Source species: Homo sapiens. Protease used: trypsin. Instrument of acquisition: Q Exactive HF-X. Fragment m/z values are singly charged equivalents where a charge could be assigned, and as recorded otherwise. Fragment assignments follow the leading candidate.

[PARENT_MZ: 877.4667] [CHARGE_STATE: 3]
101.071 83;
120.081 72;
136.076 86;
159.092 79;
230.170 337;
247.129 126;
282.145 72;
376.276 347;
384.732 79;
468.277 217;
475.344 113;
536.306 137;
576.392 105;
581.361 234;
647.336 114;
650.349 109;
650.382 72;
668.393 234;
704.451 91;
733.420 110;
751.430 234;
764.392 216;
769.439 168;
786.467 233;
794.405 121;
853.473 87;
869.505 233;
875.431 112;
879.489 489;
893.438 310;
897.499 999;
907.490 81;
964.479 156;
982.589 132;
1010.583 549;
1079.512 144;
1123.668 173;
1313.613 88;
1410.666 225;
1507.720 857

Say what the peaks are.
376.28 -> y1 +K(tmt) | 536.31 -> y2 +C(cam) | 650.35 -> y3 +N | 764.39 -> y4 +N | 893.44 -> y5 +E | 1079.51 -> y6 +W | 1313.61 -> y8 +SF | 1410.67 -> y9 +P | 1507.72 -> y10 +P | 468.28 -> b2 +(tmt)-TH | 581.36 -> b3 +L | 668.39 -> b4 +S | 769.44 -> b5 +T | 897.50 -> b6 +Q | 1010.58 -> b7 +L | 1123.67 -> b8 +L | 875.43 -> y5-H2O | 650.38 -> b4-H2O | 751.43 -> b5-H2O | 879.49 -> b6-H2O | 869.51 -> a6 | 982.59 -> a7 | 282.15 -> internal PPS | 101.07 -> imm Q | 120.08 -> imm F | 159.09 -> imm W | 230.17 -> cleaved tag

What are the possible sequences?
(tmt)-THLSTQLLPPSFWENNC(cam)K(tmt) (confidence 99%)

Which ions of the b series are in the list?
b2, b3, b4, b5, b6, b7 and b8.

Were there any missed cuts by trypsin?
No site was missed.

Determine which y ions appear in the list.
y1, y2, y3, y4, y5, y6, y8, y9 and y10.